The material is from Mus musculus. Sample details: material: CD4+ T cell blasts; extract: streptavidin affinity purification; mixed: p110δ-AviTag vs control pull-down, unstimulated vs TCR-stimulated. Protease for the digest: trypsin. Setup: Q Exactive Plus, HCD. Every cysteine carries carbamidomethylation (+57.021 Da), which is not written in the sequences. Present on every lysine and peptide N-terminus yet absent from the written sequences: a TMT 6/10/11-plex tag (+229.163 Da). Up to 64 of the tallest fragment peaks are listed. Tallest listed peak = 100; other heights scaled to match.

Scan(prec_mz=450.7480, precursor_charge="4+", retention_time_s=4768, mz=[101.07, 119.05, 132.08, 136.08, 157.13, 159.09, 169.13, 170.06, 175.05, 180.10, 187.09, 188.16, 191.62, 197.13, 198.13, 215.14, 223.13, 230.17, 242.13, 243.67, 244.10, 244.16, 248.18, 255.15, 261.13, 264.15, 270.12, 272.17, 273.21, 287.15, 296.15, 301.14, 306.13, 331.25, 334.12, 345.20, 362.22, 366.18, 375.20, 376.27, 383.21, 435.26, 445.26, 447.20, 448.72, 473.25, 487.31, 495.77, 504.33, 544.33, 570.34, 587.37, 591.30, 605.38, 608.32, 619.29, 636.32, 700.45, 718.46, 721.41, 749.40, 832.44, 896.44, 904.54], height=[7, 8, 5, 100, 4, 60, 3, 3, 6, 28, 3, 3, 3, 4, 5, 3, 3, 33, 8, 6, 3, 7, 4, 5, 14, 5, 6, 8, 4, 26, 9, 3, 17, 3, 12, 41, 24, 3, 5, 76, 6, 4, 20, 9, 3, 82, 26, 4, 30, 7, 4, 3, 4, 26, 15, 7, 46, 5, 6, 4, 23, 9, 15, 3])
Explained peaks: 101.07 = imm(Q); 136.08 = imm(Y); 159.09 = imm(W); 197.13 = int(LT-H2O); 215.14 = int(LT); 230.17 = tag ion; 244.16 = y2-NH3^2; 261.13 = int(LM[Oxidation]); 306.13 = int(M[Oxidation]W-CO); 334.12 = int(M[Oxidation]W); 345.20 = b1; 376.27 = y1; 445.26 = a2; 447.20 = int(LM[Oxidation]W); 473.25 = b2; 487.31 = y2-NH3; 504.33 = y2; 587.37 = y3-H2O; 605.38 = y3; 608.32 = a3; 619.29 = b3-NH3; 636.32 = b3; 700.45 = y4-H2O; 718.46 = y4; 721.41 = a4; 749.40 = b4; 832.44 = b5-CH4SO; 896.44 = b5; 904.54 = y5
Best match: DQYLM[Oxidation]WLTQK (0.99)
PTMs: oxidation on M5
Molecular formula: C77[13C]8H132N16[15N]2O22S
Theoretical neutral mass: 1798.9693 Da
Precursor mass error: -3.6 ppm
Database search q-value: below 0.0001
Protein: Phosphatidylinositol 3-kinase regulatory subunit alpha (Pik3r1, P26450)
Residues: 578-587
Taxon: Mus musculus
Measured neutral mass: 1798.963 Da